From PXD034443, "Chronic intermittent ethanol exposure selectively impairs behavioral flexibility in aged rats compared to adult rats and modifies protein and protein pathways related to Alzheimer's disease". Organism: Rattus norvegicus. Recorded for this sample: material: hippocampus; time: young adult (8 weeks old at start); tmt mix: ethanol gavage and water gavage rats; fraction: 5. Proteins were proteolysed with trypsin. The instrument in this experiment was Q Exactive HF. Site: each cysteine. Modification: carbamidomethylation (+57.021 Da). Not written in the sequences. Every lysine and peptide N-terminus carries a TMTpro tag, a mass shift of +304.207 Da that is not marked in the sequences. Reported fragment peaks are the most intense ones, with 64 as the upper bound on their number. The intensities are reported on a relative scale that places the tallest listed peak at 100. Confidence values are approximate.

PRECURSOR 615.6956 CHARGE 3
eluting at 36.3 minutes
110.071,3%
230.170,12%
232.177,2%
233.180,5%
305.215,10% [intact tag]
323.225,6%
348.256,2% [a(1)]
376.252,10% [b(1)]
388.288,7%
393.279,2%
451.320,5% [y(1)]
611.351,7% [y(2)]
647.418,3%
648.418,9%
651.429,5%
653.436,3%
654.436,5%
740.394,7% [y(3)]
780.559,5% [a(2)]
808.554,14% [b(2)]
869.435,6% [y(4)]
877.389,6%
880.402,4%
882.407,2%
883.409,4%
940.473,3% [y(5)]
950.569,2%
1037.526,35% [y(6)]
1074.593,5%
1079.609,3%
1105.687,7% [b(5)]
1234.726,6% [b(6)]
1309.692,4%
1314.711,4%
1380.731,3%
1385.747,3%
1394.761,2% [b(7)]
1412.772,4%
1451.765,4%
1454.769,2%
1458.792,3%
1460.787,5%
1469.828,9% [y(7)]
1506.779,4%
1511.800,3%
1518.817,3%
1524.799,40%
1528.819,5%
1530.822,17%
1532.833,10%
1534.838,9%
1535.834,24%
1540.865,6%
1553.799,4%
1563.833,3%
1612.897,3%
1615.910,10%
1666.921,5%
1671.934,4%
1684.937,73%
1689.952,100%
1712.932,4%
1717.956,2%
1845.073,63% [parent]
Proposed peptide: AKPAEECK
Certainty: very high
PTMs: only the fixed ones
Elemental formula: C62[13C]21H140N14[15N]6O23S
Mass error: +0.1 ppm
Share of listed intensity explained: 30%
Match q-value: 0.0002
From protein: Membrane-associated guanylate kinase, WW and PDZ domain-containing protein 2 (Magi2, O88382)
Stretches of unproven order: none